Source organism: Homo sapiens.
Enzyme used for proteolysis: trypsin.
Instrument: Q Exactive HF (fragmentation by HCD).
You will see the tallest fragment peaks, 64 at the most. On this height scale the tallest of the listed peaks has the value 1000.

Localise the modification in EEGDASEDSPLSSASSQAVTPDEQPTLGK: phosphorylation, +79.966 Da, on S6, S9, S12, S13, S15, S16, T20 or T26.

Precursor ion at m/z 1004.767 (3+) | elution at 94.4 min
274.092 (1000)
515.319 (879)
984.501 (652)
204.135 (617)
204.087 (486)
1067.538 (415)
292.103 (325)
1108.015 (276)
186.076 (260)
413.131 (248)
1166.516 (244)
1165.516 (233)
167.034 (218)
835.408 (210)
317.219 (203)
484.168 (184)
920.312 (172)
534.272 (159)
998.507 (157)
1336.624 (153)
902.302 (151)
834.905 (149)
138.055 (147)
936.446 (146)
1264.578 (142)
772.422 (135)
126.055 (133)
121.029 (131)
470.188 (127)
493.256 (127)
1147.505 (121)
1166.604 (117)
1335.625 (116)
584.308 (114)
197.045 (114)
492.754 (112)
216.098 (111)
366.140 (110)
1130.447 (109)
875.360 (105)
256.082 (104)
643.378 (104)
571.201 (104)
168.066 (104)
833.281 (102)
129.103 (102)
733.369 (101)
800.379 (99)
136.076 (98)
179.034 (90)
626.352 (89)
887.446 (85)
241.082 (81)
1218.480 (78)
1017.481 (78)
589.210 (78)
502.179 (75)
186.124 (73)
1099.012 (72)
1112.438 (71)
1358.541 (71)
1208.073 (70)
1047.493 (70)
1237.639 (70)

Checked against y10 at 1165.516, y11 at 1264.578 and y12 at 1335.625: T20 fits, no fit for S16. Fits T20, not S15: y10 at 1165.516, y11 at 1264.578 and y12 at 1335.625. The evidence from y5 at 515.319, y7 at 772.422 and y9 at 984.501 fits T20 and not T26. With the modification at T20, the peptide reads EEGDASEDSPLSSASSQAVT[+79.9663]PDEQPTLGK.

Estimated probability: 99%
Peaks accounted for: y2 +GK at 204.135 | y3 +L at 317.219 | y5 +PT at 515.319 | y6 +Q at 643.378 | y7 +E at 772.422 | y8 +D at 887.446 | y9 +P at 984.501 | y9^2+ at 492.754 | y10 +T[+79.9663] at 1165.516 | y11 +V at 1264.578 | y12 +A at 1335.625 | b5 at 502.179 | b6 +S at 589.210 | b8 +ED at 833.281 | b9 +S at 920.312 | b11 +PL at 1130.447 | y1-H2O at 129.103 | y2-H2O at 186.124 | y6-NH3 at 626.352 | y10-H3PO4 at 1067.538 | y10-H2O at 1147.505 | y10-H3PO4^2+ at 534.272 | y11-H3PO4 at 1166.604 | y12-H3PO4 at 1237.639 | b2-H2O at 241.082 | b4-H2O at 413.131 | b5-H2O at 484.168 | b6-H2O at 571.201 | b9-H2O at 902.302 | b11-H2O at 1112.438 | int(SQ) at 216.098 | int(PDEQ) at 470.188 | y9^2+ iso1 at 493.256 | y10 iso1 at 1166.516 | y12 iso1 at 1336.624